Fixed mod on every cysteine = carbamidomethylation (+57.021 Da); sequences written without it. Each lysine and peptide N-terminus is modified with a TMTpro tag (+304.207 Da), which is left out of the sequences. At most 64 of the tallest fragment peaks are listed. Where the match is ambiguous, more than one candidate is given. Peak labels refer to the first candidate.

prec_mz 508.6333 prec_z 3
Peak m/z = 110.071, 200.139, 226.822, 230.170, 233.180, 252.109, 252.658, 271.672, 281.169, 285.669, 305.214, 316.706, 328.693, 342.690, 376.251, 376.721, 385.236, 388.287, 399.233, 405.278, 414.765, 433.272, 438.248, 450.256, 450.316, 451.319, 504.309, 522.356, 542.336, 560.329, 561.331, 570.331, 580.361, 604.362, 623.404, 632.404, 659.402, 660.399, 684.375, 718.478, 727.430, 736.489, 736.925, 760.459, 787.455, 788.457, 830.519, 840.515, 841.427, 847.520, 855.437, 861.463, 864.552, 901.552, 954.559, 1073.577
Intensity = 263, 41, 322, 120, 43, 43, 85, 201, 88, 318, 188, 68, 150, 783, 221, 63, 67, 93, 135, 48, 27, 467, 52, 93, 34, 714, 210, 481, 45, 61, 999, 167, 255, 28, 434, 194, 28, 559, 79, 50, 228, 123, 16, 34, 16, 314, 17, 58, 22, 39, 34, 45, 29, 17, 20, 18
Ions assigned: 451.319 -> y1 | 580.361 -> y2 | 727.430 -> y3 | 840.515 -> y4 | 954.559 -> y5 | 433.272 -> b1 | 570.331 -> b2 | 285.669 -> b2++ | 684.375 -> b3 | 342.690 -> b3++ | 399.233 -> b4++ | 1073.577 -> b6 | 405.278 -> a1 | 542.336 -> a2 | 110.071 -> Imm-H | 305.214 -> tag ion
Ranking: {"QHNLFEK": "99%"}
Mods: only the fixed ones
Calculated monoisotopic mass: 1522.8753 Da
Precursor mass error: +1.8 ppm
Explained intensity: 41%
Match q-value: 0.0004
Protein: 7-carboxy-7-deazaguanine synthase (queE, Q6MRN5)
Protein positions: 160-166
Organism: Bdellovibrio bacteriovorus
Measured neutral mass: 1522.878 Da
Another precursor seems to contribute: AQGVQLTAK (3+, m/z 508.65): 504.309 -> b2 | 522.356 -> y2 | 561.331 -> b3 | 623.404 -> y3 | 660.399 -> b4 | 736.489 -> y4 | 788.457 -> b5 | 864.552 -> y5

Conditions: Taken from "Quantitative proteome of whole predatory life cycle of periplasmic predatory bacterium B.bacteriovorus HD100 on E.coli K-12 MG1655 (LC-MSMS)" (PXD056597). The analysed material came from Bdellovibrio bacteriovorus HD100. The sample: strain: HD100 and K-12 MG1655; material: cell pellet; genotype: wild type; medium: Ca/HEPES buffer. Digested with trypsin. Analysis was carried out on Orbitrap Fusion Lumos.